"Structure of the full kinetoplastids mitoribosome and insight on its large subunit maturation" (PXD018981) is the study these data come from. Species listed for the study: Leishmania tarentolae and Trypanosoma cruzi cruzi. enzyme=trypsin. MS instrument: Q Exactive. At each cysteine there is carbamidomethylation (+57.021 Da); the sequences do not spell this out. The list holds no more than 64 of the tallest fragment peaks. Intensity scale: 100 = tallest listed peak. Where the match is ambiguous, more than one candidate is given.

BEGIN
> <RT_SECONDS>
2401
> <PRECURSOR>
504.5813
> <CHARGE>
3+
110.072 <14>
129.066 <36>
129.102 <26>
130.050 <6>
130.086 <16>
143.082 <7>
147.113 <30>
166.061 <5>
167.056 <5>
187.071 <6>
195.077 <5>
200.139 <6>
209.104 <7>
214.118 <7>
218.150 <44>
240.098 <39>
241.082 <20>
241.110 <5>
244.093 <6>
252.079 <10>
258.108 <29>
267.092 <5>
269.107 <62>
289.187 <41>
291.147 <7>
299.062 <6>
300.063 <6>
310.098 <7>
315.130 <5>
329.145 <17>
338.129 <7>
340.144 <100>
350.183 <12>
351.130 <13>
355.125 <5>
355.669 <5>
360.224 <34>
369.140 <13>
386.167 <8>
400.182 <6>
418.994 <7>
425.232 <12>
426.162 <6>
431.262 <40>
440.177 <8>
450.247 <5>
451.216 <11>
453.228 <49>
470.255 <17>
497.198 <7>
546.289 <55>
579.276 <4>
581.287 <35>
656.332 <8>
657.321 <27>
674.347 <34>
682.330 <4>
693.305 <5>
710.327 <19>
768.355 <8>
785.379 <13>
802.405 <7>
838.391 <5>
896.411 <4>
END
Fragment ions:
mz,ion
147.113,y1
218.150,y2
289.187,y3
360.224,y4
431.262,y5
546.289,y6
674.347,y7
802.405,y8
269.107,b2
340.144,b3
453.228,b4
581.287,b5
291.147,b5++
710.327,b6
355.669,b6++
838.391,b7
129.102,y1-H2O
130.086,y1-NH3
200.139,y2-H2O
656.332,y7-H2O
657.321,y7-NH3
785.379,y8-NH3
682.330,y13-NH3++
693.305,b6-NH3
241.110,a2
425.232,a4
143.082,internal AA
187.071,internal DA
209.104,internal HA
214.118,internal AAA
240.098,internal QE-H2O
244.093,internal QD
258.108,internal QE
315.130,internal QDA
329.145,internal DAAA
386.167,internal QEQ
450.247,internal HALQ
110.072,imm H
Best match: MHALQEQQDAAAAK
Est. probability: 99%
Modified residues: none
Precursor error: +1.5 ppm
Protein match: Uncharacterized protein (LtaPh_3535400, A0A640KU25)
Residues: 332-345
Protein's organism: Leishmania tarentolae
Stretches of unproven order: M1-H2